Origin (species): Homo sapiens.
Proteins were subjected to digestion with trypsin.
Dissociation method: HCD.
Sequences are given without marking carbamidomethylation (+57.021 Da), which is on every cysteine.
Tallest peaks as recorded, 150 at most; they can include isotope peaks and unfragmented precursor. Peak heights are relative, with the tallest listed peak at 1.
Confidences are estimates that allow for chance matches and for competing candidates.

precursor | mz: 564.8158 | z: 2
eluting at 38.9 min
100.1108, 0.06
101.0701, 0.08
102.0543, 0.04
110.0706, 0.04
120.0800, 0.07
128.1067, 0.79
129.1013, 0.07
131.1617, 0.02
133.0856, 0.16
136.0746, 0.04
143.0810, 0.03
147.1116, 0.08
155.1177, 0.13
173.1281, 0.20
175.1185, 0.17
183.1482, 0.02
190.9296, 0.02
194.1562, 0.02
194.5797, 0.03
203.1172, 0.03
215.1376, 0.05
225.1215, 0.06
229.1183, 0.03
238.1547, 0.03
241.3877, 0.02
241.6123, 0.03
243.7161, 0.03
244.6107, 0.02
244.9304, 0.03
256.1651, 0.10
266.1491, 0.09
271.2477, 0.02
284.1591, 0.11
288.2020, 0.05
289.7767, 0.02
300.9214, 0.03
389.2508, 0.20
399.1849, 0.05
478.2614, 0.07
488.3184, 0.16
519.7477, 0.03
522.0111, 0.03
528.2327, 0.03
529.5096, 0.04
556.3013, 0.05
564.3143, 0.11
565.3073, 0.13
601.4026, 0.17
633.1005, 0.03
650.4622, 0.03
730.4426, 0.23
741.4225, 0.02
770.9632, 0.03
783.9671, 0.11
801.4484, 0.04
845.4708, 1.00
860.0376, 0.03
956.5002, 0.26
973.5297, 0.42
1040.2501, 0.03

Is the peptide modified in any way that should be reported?
Yes. On the peptide: acetylation on the N-terminus.

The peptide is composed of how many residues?
9 residues long.

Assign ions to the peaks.
175.1185 y1 +R, 288.2020 y2 +L, 389.2508 y3 +T, 488.3184 y4 +V, 601.4026 y5 +L, 730.4426 y6 +E, 845.4708 y7 +D, 973.5297 y8 +Q, 284.1591 b2 +(+42.01)-LQ, 399.1849 b3 +D, 528.2327 b4 +E, 956.5002 y8-NH3, 478.2614 y8-H2O 2+, 266.1491 b2-H2O, 128.1067 a1, 256.1651 a2, 556.3013 parent-NH3 2+, 215.1376 TL internal, 101.0701 imm. Q, 102.0543 imm. E

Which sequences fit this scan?
(+42.01)-LQDELVTLR (prob. 99%)

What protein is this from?
Microtubule-actin cross-linking factor 1, isoforms 1/2/3/4/5 (MACF1, Q9UPN3), residues 512 to 520.

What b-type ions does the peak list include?
b2, b3 and b4.

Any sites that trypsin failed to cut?
Count: 0.